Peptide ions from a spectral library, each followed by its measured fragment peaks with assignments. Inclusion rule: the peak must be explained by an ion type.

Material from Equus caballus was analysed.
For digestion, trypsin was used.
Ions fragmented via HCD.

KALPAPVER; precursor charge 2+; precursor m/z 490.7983
112.087	0.016 imm(R-NH3)
141.102	0.169 int(PA-CO)
157.134	0.175 int(AL-CO)
158.093	0.019 y(1)-NH3
169.097	0.136 int(PA)
172.144	0.023 a(2)
175.119	0.178 y(1)
182.129	0.081 b(2)-H2O
183.113	0.070 b(2)-NH3
185.129	0.044 int(AL)
197.129	0.037 b(4)-NH3++
200.139	0.078 b(2)
250.646	0.032 y(4)++
285.229	0.021 a(3)
287.136	0.033 y(2)-NH3
295.212	0.126 b(3)-H2O
296.197	0.032 b(3)-NH3
313.224	0.117 b(3)
326.171	0.040 int(PVE)
334.691	0.045 y(6)++
365.218	0.028 int(PAPV)
483.259	0.085 y(4)-NH3
500.283	0.142 y(4)
571.322	0.098 y(5)
651.350	0.053 y(6)-NH3
668.373	1.000 y(6)
764.434	0.027 y(7)-NH3
781.459	0.173 y(7)
852.495	0.202 y(8)
Certainty: 0.99

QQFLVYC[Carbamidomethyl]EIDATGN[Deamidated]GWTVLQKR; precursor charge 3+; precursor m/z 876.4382
185.165	0.188 int(LV-CO)
201.123	0.173 int(TV)
213.159	0.124 int(LV)
233.164	0.170 int(FL-CO)
239.113	0.258 b(2)-H2O
240.096	0.643 b(2)-NH3
242.151	0.119 int(LQ)
257.123	0.368 b(2)
261.160	0.271 int(FL)
290.079	0.423 int(C[Carbamidomethyl]E)
303.214	0.135 y(2)
324.102	0.217 int(YC[Carbamidomethyl])
386.182	0.209 b(3)-H2O
387.165	0.925 b(3)-NH3
404.195	0.230 b(3)
431.276	0.158 y(3)
453.144	0.251 int(YC[Carbamidomethyl]E)
494.293	0.150 y(8)++
499.265	0.256 b(4)-H2O
500.251	0.399 b(4)-NH3
517.281	0.133 b(4)
518.190	0.142 int(C[Carbamidomethyl]EID)
544.355	0.319 y(4)
598.335	0.281 b(5)-H2O
599.329	0.215 b(5)-NH3
643.424	0.200 y(5)
744.470	0.409 y(6)
761.394	0.121 b(6)-H2O
987.573	1.000 y(8)
1006.489	0.129 y(17)++
1050.482	0.184 b(8)-H2O
1085.579	0.209 y(9)-NH3
1102.595	0.402 y(9)
1159.611	0.530 y(10)
1242.661	0.121 y(11)-H2O
1260.666	0.525 y(11)
1331.705	0.283 y(12)
1446.735	0.314 y(13)
1447.730	0.340 y(13) M+1
Certainty: 0.99

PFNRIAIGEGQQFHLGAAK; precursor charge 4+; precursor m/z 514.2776
201.124	0.259 y(2)-NH3
217.132	0.793 a(2)
218.150	0.613 y(2)
242.150	0.334 int(AIG)
244.093	0.165 int(GEG)
258.141	0.529 b(4)++
289.191	0.179 y(3)
298.677	0.239 y(6)++
314.682	0.335 b(5)++
346.211	0.778 y(4)
350.202	0.740 b(6)++
379.210	0.164 int(HLGA)
436.249	0.144 y(8)++
459.296	0.692 y(5)
499.773	0.280 b(9)++
596.351	0.760 y(6)
621.821	0.211 y(12)++
628.360	0.224 b(5)
671.398	0.266 a(6)
699.397	1.000 b(6)
743.418	0.600 y(7)
812.476	0.386 b(7)
871.488	0.391 y(8)
Certainty: 0.99